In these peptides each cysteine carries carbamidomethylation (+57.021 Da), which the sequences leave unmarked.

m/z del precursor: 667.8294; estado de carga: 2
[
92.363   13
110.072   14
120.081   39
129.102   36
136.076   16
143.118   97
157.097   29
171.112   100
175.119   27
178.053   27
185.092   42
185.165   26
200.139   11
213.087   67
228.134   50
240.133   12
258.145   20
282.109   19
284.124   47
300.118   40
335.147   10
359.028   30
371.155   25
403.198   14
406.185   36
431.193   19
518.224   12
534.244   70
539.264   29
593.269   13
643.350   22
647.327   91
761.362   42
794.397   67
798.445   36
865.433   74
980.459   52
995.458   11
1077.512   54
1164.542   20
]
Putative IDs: {"AVSPDAFIQACR": 0.99}
Formula: C57H91N17O18S | Precursor error: -0.5 ppm | Residues whose order the peaks leave open: A1-V2
Ions assigned: Imm-F 120.081 | a2+ 143.118 | int(SP-CO) 157.097 | b2+ 171.112 | y1+ 175.119 | int(SP) 185.092 | int(PD) 213.087 | b3-H2O+ 240.133 | b3+ 258.145 | int(SPD-H2O) 282.109 | int(PDA) 284.124 | int(SPD) 300.118 | y2+ 335.147 | int(SPDA) 371.155 | y3+ 406.185 | int(PDAF) 431.193 | y4+ 534.244 | y9++ 539.264 | y5+ 647.327 | y6+ 794.397 | y7+ 865.433 | y8+ 980.459 | y9+ 1077.512 | y10+ 1164.542

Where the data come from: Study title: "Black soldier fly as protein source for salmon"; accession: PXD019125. Sample origin: Salmo salar. Conditions of this sample: material: skin mucus; time: 7 weeks of feeding. For digestion, trypsin was used. Instrument = Q Exactive; fragmentation = HCD.